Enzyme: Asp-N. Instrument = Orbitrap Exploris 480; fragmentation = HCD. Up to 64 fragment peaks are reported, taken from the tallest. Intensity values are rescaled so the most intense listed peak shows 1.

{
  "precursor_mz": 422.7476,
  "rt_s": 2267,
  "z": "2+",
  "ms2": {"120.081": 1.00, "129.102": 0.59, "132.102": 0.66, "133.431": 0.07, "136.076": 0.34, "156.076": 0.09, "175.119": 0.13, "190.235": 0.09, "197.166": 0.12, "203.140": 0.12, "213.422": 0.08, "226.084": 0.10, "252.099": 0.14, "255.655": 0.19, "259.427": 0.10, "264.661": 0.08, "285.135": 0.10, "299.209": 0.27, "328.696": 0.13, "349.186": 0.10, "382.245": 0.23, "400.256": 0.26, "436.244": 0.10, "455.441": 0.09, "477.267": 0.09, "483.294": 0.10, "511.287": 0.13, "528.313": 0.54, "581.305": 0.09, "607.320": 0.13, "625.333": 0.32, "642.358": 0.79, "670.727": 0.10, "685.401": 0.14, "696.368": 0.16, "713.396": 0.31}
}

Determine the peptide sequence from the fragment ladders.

Precursor m/z = 422.7476, charge = 2+, neutral mass = 843.481 Da.

b ladder, read from the N-terminal end, beginning with a proton (1.007):
b? 299.209: +298.202 = a stretch of undetermined residues
b? 400.256: +101.047 = T
b? 528.313: +128.057 = Q
b? 642.358: +114.045 = N
b? 713.396: +71.038 = A
Going from the last b ion to the whole peptide (MH+ minus water): 113.08 = L/I

The steps fix <gap 298.202>TQNAL, where a mass stands for residues that they leave open. Each L may be isoleucine.

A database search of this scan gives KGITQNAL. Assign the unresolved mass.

KGI weighs 298.200, for the gap of 298.202.
The whole peptide comes to 843.481 Da, against 843.481 measured.

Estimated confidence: confident, 99%
Peak labels: 132.102 -> y1, 203.140 -> y2, 299.209 -> b3, 400.256 -> b4, 528.313 -> b5, 264.661 -> b5++, 642.358 -> b6, 713.396 -> b7, 382.245 -> b4-H2O, 511.287 -> b5-NH3, 255.655 -> b5-H2O++, 625.333 -> b6-NH3, 696.368 -> b7-NH3, 685.401 -> a7